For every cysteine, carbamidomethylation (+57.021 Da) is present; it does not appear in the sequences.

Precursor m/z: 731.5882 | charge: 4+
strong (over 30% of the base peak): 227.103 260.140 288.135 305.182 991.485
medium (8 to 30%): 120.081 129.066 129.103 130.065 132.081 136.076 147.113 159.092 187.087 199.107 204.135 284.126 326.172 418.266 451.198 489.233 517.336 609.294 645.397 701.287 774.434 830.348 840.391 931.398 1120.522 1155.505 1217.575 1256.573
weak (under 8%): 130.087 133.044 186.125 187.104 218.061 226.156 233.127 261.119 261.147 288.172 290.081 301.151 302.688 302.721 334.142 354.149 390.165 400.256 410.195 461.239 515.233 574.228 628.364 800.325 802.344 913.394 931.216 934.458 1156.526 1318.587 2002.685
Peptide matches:
1. TWYPEVPKCEWETPEGCEQVLTGK [99%]
Modified residues: only the fixed ones | Elemental formula: C130H191N31O42S2 | Backbone bonds with an ion: 13 of 23 | Species: Homo sapiens
Matched peaks:
129.10 → y1-H2O
130.09 → y1-NH3
133.04 → imm. C(cam)
136.08 → imm. Y
147.11 → y1
159.09 → imm. W
186.13 → y2-H2O
187.10 → y2-NH3
199.11 → int. TP
204.14 → y2
218.06 → int. GC
226.16 → int. PK
227.10 → int. PE
260.14 → a2
284.13 → int. PEG
288.14 → b2
290.08 → int. CE
305.18 → y3
326.17 → int. PEV
390.17 → int. YPE
400.26 → y4-H2O
418.27 → y4
451.20 → b3
489.23 → int. YPEV
517.34 → y5
609.29 → y11^2+
628.36 → y6-NH3
645.40 → y6
774.43 → y7
830.35 → int. PKCEWE
934.46 → y8
991.49 → y9
1120.52 → y10
1217.58 → y11
1318.59 → y22^2+

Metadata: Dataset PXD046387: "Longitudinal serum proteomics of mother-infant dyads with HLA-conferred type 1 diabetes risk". Species of origin: Homo sapiens. Sample conditions: material: serum; clinical group: HLA-conferred type 1 diabetes risk. The digest was prepared with trypsin. Spectra were recorded on Q Exactive HF using HCD fragmentation.